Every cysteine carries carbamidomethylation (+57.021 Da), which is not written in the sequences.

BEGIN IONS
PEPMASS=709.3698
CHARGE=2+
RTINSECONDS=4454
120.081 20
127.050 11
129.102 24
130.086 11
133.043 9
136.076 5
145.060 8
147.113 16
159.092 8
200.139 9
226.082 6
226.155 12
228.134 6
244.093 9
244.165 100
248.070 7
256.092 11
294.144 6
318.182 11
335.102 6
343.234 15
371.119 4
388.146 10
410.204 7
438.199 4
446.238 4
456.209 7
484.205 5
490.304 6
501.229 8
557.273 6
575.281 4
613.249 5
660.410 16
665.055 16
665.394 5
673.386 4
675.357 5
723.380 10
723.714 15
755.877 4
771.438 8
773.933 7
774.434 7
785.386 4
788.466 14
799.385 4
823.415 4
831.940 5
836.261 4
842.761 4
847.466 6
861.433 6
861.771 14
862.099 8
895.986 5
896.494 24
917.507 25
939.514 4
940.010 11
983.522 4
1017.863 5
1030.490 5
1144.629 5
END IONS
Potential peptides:
* GSENLEQGLFVPK: 0.99
Modified residues: none; Monoisotopic mass: 1416.7249 Da; Precursor error: +0.1 ppm; Bonds covered: 10 of 12; Protein match: E3 ubiquitin-protein ligase (LOC113498820, A0A7E5W2M6); Protein positions: 747-759; Taxon: Trichoplusia ni; Observed mass: 1416.725 Da
Annotation: imm. F = 120.081 | b2-H2O = 127.050 | y1-H2O = 129.102 | y1-NH3 = 130.086 | b2 = 145.060 | y1 = 147.113 | int. NL-CO = 200.139 | int. EN-H2O = 226.082 | y2-H2O = 226.155 | int. NL = 228.134 | int. EN = 244.093 | y2 = 244.165 | b3-H2O = 256.092 | int. GLF = 318.182 | y3 = 343.234 | b4-NH3 = 371.119 | b4 = 388.146 | int. QGLF = 446.238 | b5-NH3 = 484.205 | y4 = 490.304 | b5 = 501.229 | b6-NH3 = 613.249 | y6 = 660.410 | y7-NH3 = 771.438 | y7 = 788.466 | y8 = 917.507 | y10 = 1144.629

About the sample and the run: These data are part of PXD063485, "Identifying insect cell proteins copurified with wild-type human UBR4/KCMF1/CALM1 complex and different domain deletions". The specimen is from Trichoplusia ni. Experimental condition: strain: High Five cells; material: purified recombinant human UBR4/KCMF1/CALM1 complex with copurified insect proteins; extract: HisTrap affinity and size-exclusion purification. Peptides were generated by digestion with trypsin. Fragmentation was carried out by HCD, with Orbitrap Exploris 480 as the instrument.